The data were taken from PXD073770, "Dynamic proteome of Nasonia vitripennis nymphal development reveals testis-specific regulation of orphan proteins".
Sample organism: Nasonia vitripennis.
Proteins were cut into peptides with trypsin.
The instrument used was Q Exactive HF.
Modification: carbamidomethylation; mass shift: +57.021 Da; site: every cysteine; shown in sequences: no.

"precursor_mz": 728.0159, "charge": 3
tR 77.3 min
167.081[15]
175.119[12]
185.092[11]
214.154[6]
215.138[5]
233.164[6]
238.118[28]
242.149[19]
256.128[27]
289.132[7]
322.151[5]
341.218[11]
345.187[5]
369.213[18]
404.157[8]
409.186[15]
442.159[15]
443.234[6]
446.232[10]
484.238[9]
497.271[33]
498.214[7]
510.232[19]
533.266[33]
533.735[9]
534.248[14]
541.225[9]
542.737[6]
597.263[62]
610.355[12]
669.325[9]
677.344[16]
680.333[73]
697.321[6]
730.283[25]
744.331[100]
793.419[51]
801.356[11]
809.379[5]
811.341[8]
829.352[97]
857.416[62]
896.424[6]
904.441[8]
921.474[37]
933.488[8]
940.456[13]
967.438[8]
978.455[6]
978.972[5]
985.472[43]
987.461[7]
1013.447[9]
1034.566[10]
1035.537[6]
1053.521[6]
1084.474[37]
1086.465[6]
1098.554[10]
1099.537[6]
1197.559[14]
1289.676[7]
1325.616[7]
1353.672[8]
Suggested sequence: CKDYYVPSALQLFSTSM[Oxidation]R 99%
Mods: oxidation on M17
Precursor mass error: +1.1 ppm
Cleavages seen: 14 of 17
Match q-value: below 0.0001
Measured neutral mass: 2181.026 Da
Residues whose order the peaks leave open: C1-K2, P7-S8
Fragment assignments: 167.081 is int PS-H2O, 175.119 is y1+, 185.092 is int PS, 214.154 is int LQ-CO, 238.118 is int PSA-H2O, 242.149 is int LQ, 256.128 is int PSA, 289.132 is b2+, 322.151 is y2+, 345.187 is y3-CH4SO+, 369.213 is int PSAL, 404.157 is b3+, 409.186 is y3+, 442.159 is int DYY, 446.232 is y4-CH4SO+, 484.238 is y8-H2O++, 497.271 is int PSALQ, 498.214 is b8-H2O++, 510.232 is y4+, 533.266 is y5-CH4SO+, 533.735 is b9-H2O++, 541.225 is int DYYV, 542.737 is b9++, 597.263 is y5+, 610.355 is int PSALQL, 677.344 is y12++, 680.333 is y6-CH4SO+, 730.283 is b5+, 744.331 is y6+, 793.419 is y7-CH4SO+, 801.356 is a6+, 811.341 is b6-H2O+, 829.352 is b6+, 857.416 is y7+, 921.474 is y8-CH4SO+, 985.472 is y8+, 1013.447 is b8+, 1034.566 is y9-CH4SO+, 1084.474 is b9+, 1098.554 is y9+, 1197.559 is b10+, 1289.676 is y12-CH4SO+, 1325.616 is b11+, 1353.672 is y12+